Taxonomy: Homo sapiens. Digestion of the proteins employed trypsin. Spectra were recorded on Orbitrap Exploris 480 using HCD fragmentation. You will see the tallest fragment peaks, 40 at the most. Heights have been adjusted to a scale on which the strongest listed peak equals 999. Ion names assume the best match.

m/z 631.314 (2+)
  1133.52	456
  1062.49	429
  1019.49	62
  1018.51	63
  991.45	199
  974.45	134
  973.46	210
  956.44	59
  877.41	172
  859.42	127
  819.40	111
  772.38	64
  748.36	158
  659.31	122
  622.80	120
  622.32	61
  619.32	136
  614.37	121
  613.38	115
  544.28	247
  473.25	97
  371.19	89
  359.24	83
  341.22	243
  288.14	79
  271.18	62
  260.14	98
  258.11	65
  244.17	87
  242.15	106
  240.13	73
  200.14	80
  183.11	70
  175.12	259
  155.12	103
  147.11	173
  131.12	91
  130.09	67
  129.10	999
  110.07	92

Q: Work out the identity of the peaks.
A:
  175.12 y1
  183.11 b2-NH3
  200.14 b2
  271.18 b3
  359.24 y3
  619.32 y5
  622.80 parent-NH3(2+)
  748.36 y6
  877.41 y7
  991.45 y8
  1062.49 y9
  1133.52 y10

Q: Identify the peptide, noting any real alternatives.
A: KAANEEMEALR
Posterior probability: 0.99
Not ruled out: nothing close

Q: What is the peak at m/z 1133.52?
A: m/z 1133.52 is labelled y10, which refers to the last 10 residues (AANEEMEALR), charge 1+.

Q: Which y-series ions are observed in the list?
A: y1, y3, y5, y6, y7, y8, y9 and y10.

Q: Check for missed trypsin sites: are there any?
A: The number of missed sites is 1: after K1.